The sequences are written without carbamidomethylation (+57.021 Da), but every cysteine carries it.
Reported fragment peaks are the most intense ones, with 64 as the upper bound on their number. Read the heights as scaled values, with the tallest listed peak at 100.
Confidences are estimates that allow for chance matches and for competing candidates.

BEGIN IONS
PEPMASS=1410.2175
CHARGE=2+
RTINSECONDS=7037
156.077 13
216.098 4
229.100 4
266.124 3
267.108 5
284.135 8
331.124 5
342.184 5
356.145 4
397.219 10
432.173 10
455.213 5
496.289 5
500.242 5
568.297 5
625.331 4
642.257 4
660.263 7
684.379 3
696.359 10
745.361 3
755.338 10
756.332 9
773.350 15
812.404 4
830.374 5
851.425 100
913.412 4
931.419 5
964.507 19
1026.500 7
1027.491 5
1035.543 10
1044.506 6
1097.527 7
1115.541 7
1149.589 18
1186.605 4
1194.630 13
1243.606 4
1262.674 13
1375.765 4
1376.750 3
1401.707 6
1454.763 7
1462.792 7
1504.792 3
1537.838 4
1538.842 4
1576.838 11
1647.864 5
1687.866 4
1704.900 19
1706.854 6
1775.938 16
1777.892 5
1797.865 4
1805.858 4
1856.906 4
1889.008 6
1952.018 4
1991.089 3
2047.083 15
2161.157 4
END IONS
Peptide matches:
1. TNDTPMIGTLAGANSLLNALPEEVIQH [99%]
Formula: C121H199N33O42S
Calculated mass: 2818.4171 Da
Mass error: +1.2 ppm
Precursor neutral mass: 2818.420 Da
Residues whose order the peaks leave open: T1-N2, P5-M6, P21-E22
Assigned peaks: 851.43 y7; 964.51 y8; 1704.90 y16; 1149.59 y10; 1775.94 y17; 773.35 b7; 2047.08 y20; 1262.67 y11; 156.08 y1; 1194.63 y23 2+; 1576.84 y14; 696.36 internal-PEEVIQ; 397.22 y3; 432.17 b4; 1035.54 y9; 755.34 b7-H2O; 756.33 b7-NH3; 284.14 y2; 1115.54 b11; 660.26 b6; 1462.79 y13; 1026.50 b10-H2O; 1097.53 b11-H2O; 1044.51 b10; 1401.71 p-NH3 2+; 1889.01 y18; 568.30 internal-PEEVI; 1027.49 b10-NH3; 267.11 y2-NH3; 1647.86 y15; 342.18 internal-PMI; 331.12 b3; 931.42 b9; 455.21 internal-PEEV; 496.29 y4; 830.37 b8; 625.33 y5; 1375.77 y12; 356.15 internal-PEE; 913.41 b9-H2O; 229.10 internal-PM; 642.26 b6-H2O; 1243.61 b13; 1687.87 y16-NH3; 216.10 b2; 745.36 a7; 266.12 y2-H2O

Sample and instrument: Proteins were proteolysed with trypsin. For these measurements the instrument was Orbitrap Exploris 480 and fragmentation was done by HCD.